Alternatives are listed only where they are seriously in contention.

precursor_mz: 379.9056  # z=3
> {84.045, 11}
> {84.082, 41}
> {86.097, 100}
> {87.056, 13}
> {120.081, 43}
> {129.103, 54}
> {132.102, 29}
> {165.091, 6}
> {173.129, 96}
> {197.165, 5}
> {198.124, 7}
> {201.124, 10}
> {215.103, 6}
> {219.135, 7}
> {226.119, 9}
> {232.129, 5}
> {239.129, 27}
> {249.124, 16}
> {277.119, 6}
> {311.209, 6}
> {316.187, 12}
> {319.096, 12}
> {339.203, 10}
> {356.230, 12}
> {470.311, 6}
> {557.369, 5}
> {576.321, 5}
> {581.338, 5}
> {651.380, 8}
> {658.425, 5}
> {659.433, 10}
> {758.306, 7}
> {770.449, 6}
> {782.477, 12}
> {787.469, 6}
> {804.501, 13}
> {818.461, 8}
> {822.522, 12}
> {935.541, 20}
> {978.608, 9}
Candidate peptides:
  KINPQKLPSL, confident, 99%
Mods: none; Chemical formula: C52H92N14O14; Calculated mass: 1136.6917 Da; Explained intensity: 42%; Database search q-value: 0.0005; Species: Homo sapiens; Measured neutral mass: 1136.695 Da
Annotation:
> {84.045, 11} = Q-NH3 immonium
> {84.082, 41} = K-NH3 immonium
> {86.097, 100} = L/I immonium
> {87.056, 13} = N immonium
> {120.081, 43} = n/a
> {129.103, 54} = n/a
> {132.102, 29} = y1
> {165.091, 6} = n/a
> {173.129, 96} = n/a
> {197.165, 5} = n/a
> {198.124, 7} = n/a
> {201.124, 10} = y2-H2O
> {215.103, 6} = n/a
> {219.135, 7} = y2
> {226.119, 9} = n/a
> {232.129, 5} = n/a
> {239.129, 27} = n/a
> {249.124, 16} = n/a
> {277.119, 6} = n/a
> {311.209, 6} = n/a
> {316.187, 12} = y3
> {319.096, 12} = n/a
> {339.203, 10} = b3-NH3
> {356.230, 12} = b3
> {470.311, 6} = n/a
> {557.369, 5} = y5
> {576.321, 5} = n/a
> {581.338, 5} = b5
> {651.380, 8} = internal PQKLPS
> {658.425, 5} = n/a
> {659.433, 10} = n/a
> {758.306, 7} = n/a
> {770.449, 6} = n/a
> {782.477, 12} = y7
> {787.469, 6} = n/a
> {804.501, 13} = n/a
> {818.461, 8} = n/a
> {822.522, 12} = b7
> {935.541, 20} = n/a
> {978.608, 9} = n/a

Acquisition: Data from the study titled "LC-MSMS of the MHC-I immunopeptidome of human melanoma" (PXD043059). The analysed material came from Homo sapiens. Digestion enzyme: none used. MS used: orbitrap.